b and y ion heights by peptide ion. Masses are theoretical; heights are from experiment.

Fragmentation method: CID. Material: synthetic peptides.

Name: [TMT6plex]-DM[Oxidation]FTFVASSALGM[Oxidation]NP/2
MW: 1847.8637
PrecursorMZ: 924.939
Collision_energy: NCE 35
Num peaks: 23
345.1971 6 b1
377.1489 5 y3
434.1704 14 y4
492.2325 2 b2
547.2545 32 y5
618.2916 9 y6
639.3010 8 b3
705.3236 22 y7
740.3486 22 b4
792.3557 27 y8
863.3928 44 y9
887.4171 52 b5
962.4612 12 y10
986.4855 100 b6
1057.5226 72 b7
1109.5295 9 y11
1144.5546 32 b8
1231.5867 21 b9
1302.6238 56 b10
1415.7078 59 b11
1472.7292 11 b12
1504.6810 2 y14
1619.7646 22 b13

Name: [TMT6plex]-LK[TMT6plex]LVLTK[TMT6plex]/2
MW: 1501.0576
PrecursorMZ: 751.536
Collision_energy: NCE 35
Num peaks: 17
343.2543 14 b1
345.2416 13 y4^2
376.2757 62 y1
456.8360 8 b4^2
477.3234 45 y2
513.3780 14 b5^2
563.9019 16 b6^2
580.4125 61 y6^2
590.4075 65 y3
689.4759 60 y4
700.5121 100 b2
802.5599 53 y5
813.5963 44 b3
912.6647 66 b4
1025.7487 50 b5
1126.7964 36 b6
1159.8179 43 y6

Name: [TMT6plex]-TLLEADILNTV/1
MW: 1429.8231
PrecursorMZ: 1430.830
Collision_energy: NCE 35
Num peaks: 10
444.3019 3 b2
557.3860 8 b3
686.4286 21 b4
757.4657 15 b5
872.4927 100 b6
874.4517 1 y8
985.5767 81 b7
1098.6608 77 b8
1212.7037 55 b9
1313.7513 43 b10

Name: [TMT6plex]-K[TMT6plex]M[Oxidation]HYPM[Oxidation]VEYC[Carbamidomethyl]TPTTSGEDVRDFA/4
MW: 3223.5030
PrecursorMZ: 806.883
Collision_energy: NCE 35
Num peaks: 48
352.1503 1 y3
426.8961 2 b6^3
459.9189 1 b7^3
502.9332 9 b8^3
508.2514 14 y4
517.7965 4 b4^2
548.7489 1 y10^2
557.2876 18 b9^3
599.2728 2 y11^2
607.3198 7 y5
610.6312 13 b10^3
639.8406 6 b6^2
644.3137 16 b11^3
647.7991 28 y12^2
676.6646 2 b12^3
689.3748 6 b7^2
698.3230 8 y13^2
710.3472 14 b13^3
722.3468 10 y6
734.4635 2 b2
744.0297 14 b14^3
753.8961 15 b8^2
773.0404 36 b15^3
778.3383 26 y14^2
792.0476 10 b16^3
835.4277 39 b9^2
851.3893 6 y7
871.5224 2 b3
873.4041 26 b18^3
906.4269 39 b19^3
908.4108 20 y8
915.4431 12 b10^2
924.3912 2 y16^2
958.4606 17 b20^3
965.9669 53 b11^2
995.4429 12 y9
996.8029 100 b21^3
1045.8257 7 b22^3
1065.0171 4 b13^2
1096.4906 5 y10
1115.5410 3 b14^2
1131.6385 2 b5
1159.0570 2 b15^2
1177.5012 3 y20^2
1187.5677 1 b16^2
1197.5382 2 y11
1294.5909 10 y12
1395.6387 2 y13

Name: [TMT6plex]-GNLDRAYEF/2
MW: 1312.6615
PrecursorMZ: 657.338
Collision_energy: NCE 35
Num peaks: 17
287.1917 2 b1
393.2270 30 b5^2
401.2346 8 b2
428.7455 10 b6^2
458.1922 4 y3
510.2772 30 b7^2
514.3187 12 b3
529.2293 2 y4
574.7985 100 b8^2
629.3456 96 b4
685.3304 80 y5
785.4467 2 b5
800.3574 8 y6
913.4414 6 y7
1019.5472 6 b7
1027.4844 4 y8
1148.5897 2 b8

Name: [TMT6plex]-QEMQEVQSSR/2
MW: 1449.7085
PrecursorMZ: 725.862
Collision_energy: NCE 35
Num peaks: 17
262.1510 3 y2
349.1830 6 y3
358.2288 35 b1
477.2416 11 y4
487.2714 58 b2
576.3100 68 y5
618.3119 24 b3
705.3526 20 y6
746.3704 30 b4
833.4112 21 y7
875.4130 100 b5
964.4517 71 y8
974.4814 52 b6
1093.4943 51 y9
1102.5400 35 b7
1189.5720 8 b8
1276.6041 12 b9

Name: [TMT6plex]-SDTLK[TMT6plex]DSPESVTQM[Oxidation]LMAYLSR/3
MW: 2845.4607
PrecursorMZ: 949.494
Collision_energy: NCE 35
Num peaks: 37
432.2292 11 b2
502.3130 2 b5^2
533.2769 2 b3
538.2984 4 y4
559.8265 100 b6^2
603.3425 17 b7^2
609.3355 7 y5
646.3609 2 b4
651.8689 2 b8^2
708.3547 2 y12^2
716.3902 22 b9^2
740.3760 7 y6
759.9062 13 b10^2
809.4404 11 b11^2
821.4024 2 y14^2
853.4600 9 y7
859.9643 11 b12^2
864.9184 2 y15^2
922.4319 43 y16^2
923.9935 26 b13^2
1000.4954 7 y8
1003.6188 2 b5
1118.6458 4 b6
1119.5735 7 b16^2
1128.5540 4 y9
1155.0920 4 b17^2
1157.6029 2 y18^2
1205.6777 4 b7
1208.1267 7 y19^2
1229.6017 9 y10
1236.6238 7 b18^2
1265.6401 4 y20^2
1293.1658 2 b19^2
1328.6702 2 y11
1336.6818 9 b20^2
1415.7021 4 y12
1728.8295 9 y15

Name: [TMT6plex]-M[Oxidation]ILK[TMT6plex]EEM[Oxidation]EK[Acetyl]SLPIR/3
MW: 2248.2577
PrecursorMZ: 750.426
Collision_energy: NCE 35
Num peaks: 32
288.2030 2 y2
377.2056 17 b1
378.2423 4 y6^2
385.2558 37 y3
442.7636 4 y7^2
480.8195 17 b4^2
490.2897 13 b2
498.3398 22 y4
516.2813 1 y8^2
545.3408 54 b5^2
585.3719 40 y5
603.3737 21 b3
609.8621 100 b6^2
645.3239 6 y10^2
683.3798 27 b7^2
755.4774 47 y6
823.9529 29 y11^2
832.9538 32 b9^2
876.4698 50 b10^2
880.4949 47 y12^2
884.5200 18 y7
933.0118 76 b11^2
937.0369 64 y13^2
960.6317 7 b4
981.5382 21 b12^2
1031.5554 34 y8
1038.0803 56 b13^2
1089.6742 4 b5
1160.5980 18 y9
1218.7168 3 b6
1289.6406 8 y10
1494.7948 1 b8

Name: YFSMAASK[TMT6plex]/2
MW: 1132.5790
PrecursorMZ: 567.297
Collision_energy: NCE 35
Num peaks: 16
303.1946 24 y4^2
311.1390 15 b2
368.7149 4 y5^2
376.2757 54 y1
398.1711 15 b3
412.2309 15 y6^2
463.3078 100 y2
485.7651 3 y7^2
529.2115 11 b4
534.3448 97 y3
600.2487 34 b5
605.3820 53 y4
671.2858 41 b6
736.4225 13 y5
758.3178 20 b7
823.4545 42 y6

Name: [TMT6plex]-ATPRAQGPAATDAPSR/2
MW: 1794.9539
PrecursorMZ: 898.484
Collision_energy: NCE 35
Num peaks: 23
359.2037 2 y3
402.2550 2 b2
430.2408 62 y4
545.2678 2 y5
626.3540 3 b11^2
655.4089 2 b4
683.8674 11 b12^2
697.8604 4 y14^2
719.3860 3 b13^2
726.4460 1 b5
748.3842 1 y15^2
767.9124 1 b14^2
788.3897 2 y8
811.4284 3 b15^2
854.5046 6 b6
885.4424 2 y9
911.5260 1 b7
942.4639 2 y10
1141.5596 2 y12
1150.6531 1 b10
1366.7277 100 b12
1437.7648 5 b13
1621.8496 2 b15